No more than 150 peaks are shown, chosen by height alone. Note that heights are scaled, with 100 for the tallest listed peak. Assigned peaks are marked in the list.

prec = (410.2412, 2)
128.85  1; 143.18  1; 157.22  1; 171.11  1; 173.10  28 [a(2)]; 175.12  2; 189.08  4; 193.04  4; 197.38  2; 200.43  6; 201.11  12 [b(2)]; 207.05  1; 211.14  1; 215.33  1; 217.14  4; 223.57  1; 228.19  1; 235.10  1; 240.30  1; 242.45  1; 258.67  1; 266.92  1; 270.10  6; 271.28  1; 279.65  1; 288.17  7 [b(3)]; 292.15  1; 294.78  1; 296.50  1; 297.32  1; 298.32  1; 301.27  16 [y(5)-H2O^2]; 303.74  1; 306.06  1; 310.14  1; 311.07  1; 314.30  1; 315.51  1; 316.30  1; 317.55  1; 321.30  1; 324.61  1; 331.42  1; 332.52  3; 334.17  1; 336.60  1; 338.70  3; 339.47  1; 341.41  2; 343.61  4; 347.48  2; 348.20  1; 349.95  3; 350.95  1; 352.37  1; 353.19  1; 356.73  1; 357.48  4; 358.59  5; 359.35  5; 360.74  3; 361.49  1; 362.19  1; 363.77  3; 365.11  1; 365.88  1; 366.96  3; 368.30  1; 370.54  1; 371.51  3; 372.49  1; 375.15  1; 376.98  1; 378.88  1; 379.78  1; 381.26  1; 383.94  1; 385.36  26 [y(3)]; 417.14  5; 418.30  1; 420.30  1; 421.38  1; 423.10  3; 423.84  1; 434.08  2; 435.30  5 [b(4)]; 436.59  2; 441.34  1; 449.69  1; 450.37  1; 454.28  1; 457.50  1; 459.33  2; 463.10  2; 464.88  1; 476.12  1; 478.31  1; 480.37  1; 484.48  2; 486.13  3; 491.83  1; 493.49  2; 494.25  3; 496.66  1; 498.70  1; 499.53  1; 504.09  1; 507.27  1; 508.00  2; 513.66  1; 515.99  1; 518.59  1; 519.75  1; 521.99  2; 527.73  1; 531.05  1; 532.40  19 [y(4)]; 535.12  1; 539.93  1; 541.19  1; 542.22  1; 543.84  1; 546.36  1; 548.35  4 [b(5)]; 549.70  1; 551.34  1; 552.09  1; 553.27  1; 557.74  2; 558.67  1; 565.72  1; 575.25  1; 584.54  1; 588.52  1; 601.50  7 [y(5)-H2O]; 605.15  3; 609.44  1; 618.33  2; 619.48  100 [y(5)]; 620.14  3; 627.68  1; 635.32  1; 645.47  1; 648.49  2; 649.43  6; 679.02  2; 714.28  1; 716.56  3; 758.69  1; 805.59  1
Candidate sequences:
* SISFLPR (prob. 99%)
Modified residues: none
Formula: C38H62N10O10
Intensity explained: 52%
Bond coverage: 4 of 6
From protein: UTP20 small subunit processome component (UTP20, E1BGE2)
Protein's organism: Bos taurus

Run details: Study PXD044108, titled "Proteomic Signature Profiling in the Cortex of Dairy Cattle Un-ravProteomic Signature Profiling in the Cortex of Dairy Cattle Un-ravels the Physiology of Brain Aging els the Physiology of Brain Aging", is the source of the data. Origin (species): Bos taurus. Experimental condition: material: brain cortex; health: healthy; treatment: adult (7-12 years). The proteins were cleaved with trypsin. Mass spectrometer LTQ Orbitrap, fragmentation CID. Fragment m/z values are accurate only to about 0.5.